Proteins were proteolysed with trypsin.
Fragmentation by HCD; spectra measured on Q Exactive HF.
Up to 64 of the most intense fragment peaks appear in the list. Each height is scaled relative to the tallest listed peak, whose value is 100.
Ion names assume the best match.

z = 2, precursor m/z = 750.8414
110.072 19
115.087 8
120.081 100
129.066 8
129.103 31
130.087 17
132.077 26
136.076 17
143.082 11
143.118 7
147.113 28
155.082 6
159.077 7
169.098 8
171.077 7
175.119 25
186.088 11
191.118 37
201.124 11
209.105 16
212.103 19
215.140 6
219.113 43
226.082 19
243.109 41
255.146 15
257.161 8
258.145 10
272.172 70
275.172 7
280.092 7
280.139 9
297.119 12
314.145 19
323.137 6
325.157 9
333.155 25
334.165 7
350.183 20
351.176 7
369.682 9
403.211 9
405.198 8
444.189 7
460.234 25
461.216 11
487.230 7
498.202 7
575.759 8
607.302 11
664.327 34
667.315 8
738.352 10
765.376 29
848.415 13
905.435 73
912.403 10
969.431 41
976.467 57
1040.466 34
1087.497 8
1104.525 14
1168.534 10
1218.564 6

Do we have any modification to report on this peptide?
Yes, as follows: oxidation on M7.

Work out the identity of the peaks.
y1 (175.119) | y2 (272.172) | y3 (403.211) | y4 (460.234) | y5 (607.302) | y6 (664.327) | y7 (765.376) | y8 (912.403) | y9 (969.431) | y10 (1040.466) | y11 (1168.534) | b2 (219.113) | b3 (333.155) | b4 (461.216) | y2-17 (255.146) | y8-64 (848.415) | y9-64 (905.435) | y10-64 (976.467) | y11-64 (1104.525) | y11-18(2+) (575.759) | y12-64 (1218.564) | b4-17 (444.189) | a2 (191.118) | int AG (129.066) | int TG (159.077) | int AN (186.088) | int NQ (243.109) | int ANQ (314.145) | imm. F (120.081)

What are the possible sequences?
1. FANQAGM[Oxidation]TGFGMPR (confident)

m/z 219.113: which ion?
m/z 219.113 is assigned as b2, that is, the first 2 residues (FA), charge 1+.